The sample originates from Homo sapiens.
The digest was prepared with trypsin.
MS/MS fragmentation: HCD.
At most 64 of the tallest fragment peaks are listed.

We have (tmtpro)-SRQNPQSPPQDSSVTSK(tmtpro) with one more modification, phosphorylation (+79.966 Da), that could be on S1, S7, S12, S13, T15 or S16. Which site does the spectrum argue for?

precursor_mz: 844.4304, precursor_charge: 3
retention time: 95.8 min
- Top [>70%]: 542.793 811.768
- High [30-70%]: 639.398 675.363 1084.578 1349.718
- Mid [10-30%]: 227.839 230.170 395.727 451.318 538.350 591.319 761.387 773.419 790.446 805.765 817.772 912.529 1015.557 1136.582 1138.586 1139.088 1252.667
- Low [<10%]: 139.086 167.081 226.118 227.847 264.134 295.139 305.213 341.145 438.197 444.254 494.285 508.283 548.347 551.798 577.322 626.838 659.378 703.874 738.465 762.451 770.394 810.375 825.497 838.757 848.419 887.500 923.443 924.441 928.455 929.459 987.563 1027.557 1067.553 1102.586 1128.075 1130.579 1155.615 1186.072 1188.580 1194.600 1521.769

S7 carries the modification: (tmtpro)-SRQNPQS(ph)PPQDSSVTSK(tmtpro). y10 2+ at 675.363, y6 at 912.529 and y10 at 1349.718 will fit S7 but will not fit S12. Agreement with b4 2+ at 395.727, b4 at 790.446 and b6 at 1015.557 is found for S7 but not for S1. The evidence from y10 2+ at 675.363, y6 at 912.529 and y10 at 1349.718 fits S7 and not S13.

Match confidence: high, 99%
Labelled peaks:
226.118: int. PQ
305.213: intact tag
341.145: int. PQD
395.727: b4 2+
438.197: int. PPQD
444.254: b5 2+
451.318: y1
508.283: b6 2+
538.350: y2
542.793: b7-H3PO4 2+
548.347: b2
591.319: b8-H3PO4 2+
626.838: y9 2+
639.398: y3
659.378: b3-NH3
675.363: y10 2+
703.874: b10-H3PO4 2+
738.465: y4
761.387: b11-H3PO4 2+
762.451: a4
773.419: b4-NH3
790.446: b4
810.375: b11 2+
811.768: prec-H3PO4 3+
825.497: y5
838.757: prec-NH3 3+
848.419: b13-H3PO4 2+
887.500: b5
912.529: y6
987.563: a6
1015.557: b6
1027.557: y7
1084.578: b7-H3PO4
1138.586: y8-NH3
1155.615: y8
1252.667: y9
1349.718: y10
1521.769: b11-H3PO4